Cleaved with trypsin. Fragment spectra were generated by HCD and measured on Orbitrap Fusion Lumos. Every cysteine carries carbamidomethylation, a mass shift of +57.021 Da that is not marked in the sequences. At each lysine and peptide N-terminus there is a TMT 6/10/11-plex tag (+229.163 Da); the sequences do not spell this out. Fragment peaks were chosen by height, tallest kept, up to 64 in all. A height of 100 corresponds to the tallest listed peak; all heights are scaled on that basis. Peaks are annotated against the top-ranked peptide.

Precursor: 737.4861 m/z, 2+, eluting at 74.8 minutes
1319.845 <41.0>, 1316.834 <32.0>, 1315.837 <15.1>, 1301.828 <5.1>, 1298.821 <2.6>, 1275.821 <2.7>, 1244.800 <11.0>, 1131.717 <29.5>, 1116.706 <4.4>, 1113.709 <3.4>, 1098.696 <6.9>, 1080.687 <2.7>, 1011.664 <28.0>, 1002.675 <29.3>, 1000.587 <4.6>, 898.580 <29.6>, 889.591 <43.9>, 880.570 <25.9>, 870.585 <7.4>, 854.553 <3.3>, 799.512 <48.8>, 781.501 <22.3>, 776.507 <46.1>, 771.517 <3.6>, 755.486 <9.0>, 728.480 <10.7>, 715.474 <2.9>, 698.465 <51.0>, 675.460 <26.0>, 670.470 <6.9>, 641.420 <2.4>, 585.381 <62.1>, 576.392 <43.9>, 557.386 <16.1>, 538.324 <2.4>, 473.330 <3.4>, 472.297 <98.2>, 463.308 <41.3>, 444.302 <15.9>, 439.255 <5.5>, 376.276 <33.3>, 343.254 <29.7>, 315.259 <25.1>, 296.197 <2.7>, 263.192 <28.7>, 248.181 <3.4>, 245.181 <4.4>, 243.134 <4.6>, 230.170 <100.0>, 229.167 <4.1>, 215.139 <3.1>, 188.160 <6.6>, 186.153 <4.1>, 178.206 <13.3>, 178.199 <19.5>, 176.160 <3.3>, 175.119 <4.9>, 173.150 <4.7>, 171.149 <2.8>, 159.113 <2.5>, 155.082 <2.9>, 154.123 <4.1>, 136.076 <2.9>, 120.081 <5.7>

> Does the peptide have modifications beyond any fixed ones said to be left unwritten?
The answer is no.

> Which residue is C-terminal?
It is lysine (K).

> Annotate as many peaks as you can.
376.28 y1 +K
463.31 y2 +S
576.39 y3 +L
675.46 y4 +V
776.51 y5 +T
889.59 y6 +L
1002.68 y7 +I
1131.72 y8 +E
343.25 b1 +L
472.30 b2 +E
585.38 b3 +I
698.47 b4 +L
799.51 b5 +T
898.58 b6 +V
1011.66 b7 +L
1098.70 b8 +S
1113.71 y8-H2O
781.50 b5-H2O
880.57 b6-H2O
1080.69 b8-H2O
315.26 a1
444.30 a2
557.39 a3
670.47 a4
771.52 a5
870.59 a6
728.48 parent-H2O++
215.14 internal LT
243.13 internal EI
230.17 tag ion

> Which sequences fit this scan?
LEILTVLSK
Probability correct: 0.99

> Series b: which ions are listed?
b1, b2, b3, b4, b5, b6, b7 and b8.

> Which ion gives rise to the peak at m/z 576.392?
The m/z 576.392 peak is y3, meaning the last 3 residues (LSK), charge 1+.